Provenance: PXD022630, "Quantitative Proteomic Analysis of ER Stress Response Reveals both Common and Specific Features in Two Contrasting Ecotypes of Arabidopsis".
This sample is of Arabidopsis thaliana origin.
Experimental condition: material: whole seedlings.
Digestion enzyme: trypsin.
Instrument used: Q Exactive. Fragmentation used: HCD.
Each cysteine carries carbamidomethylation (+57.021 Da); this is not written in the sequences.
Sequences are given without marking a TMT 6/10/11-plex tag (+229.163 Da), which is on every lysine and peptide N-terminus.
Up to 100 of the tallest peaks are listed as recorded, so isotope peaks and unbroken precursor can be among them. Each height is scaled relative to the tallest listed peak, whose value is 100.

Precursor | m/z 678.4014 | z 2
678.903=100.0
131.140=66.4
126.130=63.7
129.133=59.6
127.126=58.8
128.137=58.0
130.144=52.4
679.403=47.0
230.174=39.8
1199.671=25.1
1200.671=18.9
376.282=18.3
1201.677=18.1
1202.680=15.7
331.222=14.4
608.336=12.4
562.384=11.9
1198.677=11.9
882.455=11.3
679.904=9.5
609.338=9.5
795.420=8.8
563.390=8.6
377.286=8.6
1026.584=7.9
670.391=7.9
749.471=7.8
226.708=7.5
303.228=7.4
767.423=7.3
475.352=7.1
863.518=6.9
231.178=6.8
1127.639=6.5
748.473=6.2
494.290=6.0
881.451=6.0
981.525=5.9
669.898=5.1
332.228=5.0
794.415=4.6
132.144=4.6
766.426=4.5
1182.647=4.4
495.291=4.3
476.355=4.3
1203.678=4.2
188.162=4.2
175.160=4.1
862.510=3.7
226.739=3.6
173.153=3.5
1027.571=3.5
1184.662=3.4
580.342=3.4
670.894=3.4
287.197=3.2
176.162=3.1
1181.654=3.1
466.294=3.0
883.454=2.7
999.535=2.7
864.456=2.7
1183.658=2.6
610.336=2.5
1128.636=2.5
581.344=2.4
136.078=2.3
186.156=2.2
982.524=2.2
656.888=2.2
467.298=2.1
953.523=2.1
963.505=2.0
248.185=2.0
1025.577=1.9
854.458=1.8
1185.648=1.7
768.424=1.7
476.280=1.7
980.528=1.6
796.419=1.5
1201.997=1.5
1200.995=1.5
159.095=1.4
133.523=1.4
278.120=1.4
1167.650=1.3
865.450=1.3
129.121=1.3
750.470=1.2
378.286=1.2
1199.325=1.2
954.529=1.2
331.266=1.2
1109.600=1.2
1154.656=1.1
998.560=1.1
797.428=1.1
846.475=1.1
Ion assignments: {"376.28": "y(1)", "475.35": "y(2)", "562.38": "y(3)", "748.47": "y(4)", "862.51": "y(5)", "1025.58": "y(6)", "331.22": "b(1)", "494.29": "b(2)", "608.34": "b(3)", "794.42": "b(4)", "881.45": "b(5)", "980.53": "b(6)", "476.28": "b(2)-18", "303.23": "a(1)", "466.29": "a(2)", "580.34": "a(3)", "766.43": "a(4)", "136.08": "imm. Y", "159.10": "imm. W", "230.17": "intact tag", "126.13": "tag reporter", "127.13": "tag reporter", "128.14": "tag reporter", "129.13": "tag reporter", "130.14": "tag reporter", "131.14": "tag reporter", "132.14": "tag reporter isotope", "231.18": "intact tag isotope", "332.23": "b(1) isotope", "377.29": "y(1) isotope", "378.29": "y(1) 2nd isotope", "476.36": "y(2) isotope", "563.39": "y(3) isotope", "581.34": "a(3) isotope", "609.34": "b(3) isotope", "610.34": "b(3) 2nd isotope"}
ID: TYNWSVK (confidence 0.99)
Modified residues: only the fixed ones; Chemical formula: C58[13C]8H100N12[15N]2O16; Theoretical neutral mass: 1354.7651 Da; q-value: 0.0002; Precursor neutral mass: 1354.788 Da; Order not shown by the fragments: none